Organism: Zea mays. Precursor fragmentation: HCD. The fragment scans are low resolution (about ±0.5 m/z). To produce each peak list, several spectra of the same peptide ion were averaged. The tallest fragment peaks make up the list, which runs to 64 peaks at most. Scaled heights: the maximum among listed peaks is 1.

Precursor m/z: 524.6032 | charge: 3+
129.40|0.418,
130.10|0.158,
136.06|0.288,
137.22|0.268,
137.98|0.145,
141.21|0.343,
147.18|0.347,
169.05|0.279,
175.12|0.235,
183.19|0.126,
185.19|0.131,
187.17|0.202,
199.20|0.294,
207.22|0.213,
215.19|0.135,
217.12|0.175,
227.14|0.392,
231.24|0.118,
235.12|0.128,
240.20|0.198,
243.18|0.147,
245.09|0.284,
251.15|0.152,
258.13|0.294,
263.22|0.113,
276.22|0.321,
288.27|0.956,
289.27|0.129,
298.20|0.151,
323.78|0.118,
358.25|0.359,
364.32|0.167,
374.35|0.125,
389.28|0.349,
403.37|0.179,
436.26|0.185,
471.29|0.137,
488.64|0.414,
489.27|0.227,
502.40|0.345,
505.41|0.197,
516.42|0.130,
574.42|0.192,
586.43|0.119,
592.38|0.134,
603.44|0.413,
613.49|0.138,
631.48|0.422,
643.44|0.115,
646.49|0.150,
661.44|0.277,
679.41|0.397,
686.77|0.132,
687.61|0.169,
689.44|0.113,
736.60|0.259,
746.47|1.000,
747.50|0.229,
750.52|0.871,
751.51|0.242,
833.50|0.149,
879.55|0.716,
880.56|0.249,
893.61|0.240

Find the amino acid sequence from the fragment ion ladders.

At charge 3+, a precursor m/z of 524.6032 gives a neutral mass of 1570.788 Da.

Reading the y ions from the C-terminus, with water plus a proton (19.018) as the start:
y1 147.18: +128.16 = K/Q
y2 276.22: +129.04 = E
y3 389.28: +113.06 = L/I
y4 502.40: +113.12 = L/I
y5 631.48: +129.08 = E
y6 746.47: +114.99 = D
y7 893.61: +147.14 = F
Whole peptide (MH+) minus the last y ion: 678.19 = a gap that this step does not resolve

We read the b series from the N-terminus, starting from a proton (1.007):
b? 358.25: +357.24 = a gap that this step does not resolve
b? 505.41: +147.16 = F
b? 679.41: +174.00 = a gap that may be A + C, or S + S (this step gives no order)

Result: {357.24}F{174.00}FDELLE(K/Q), incomplete where a mass is shown. Leu and Ile weigh the same, so both are written L.

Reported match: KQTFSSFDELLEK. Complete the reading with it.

Gap 357.24 -> KQT (357.201)
Gap 174.00 -> SS (174.064)
Whole peptide: calculated 1570.788 Da, measured 1570.788.

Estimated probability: 99%
Matched peaks: 129.40 (b2(2+)), 130.10 (y1-17), 147.18 (y1), 240.20 (b2-17), 276.22 (y2), 358.25 (b3), 389.28 (y3), 471.29 (b8(2+)), 502.40 (y4), 505.41 (b4), 592.38 (b5 or b10(2+)), 631.48 (y5), 661.44 (b6-18), 679.41 (b6), 746.47 (y6), 747.50 (y6 iso1), 893.61 (y7)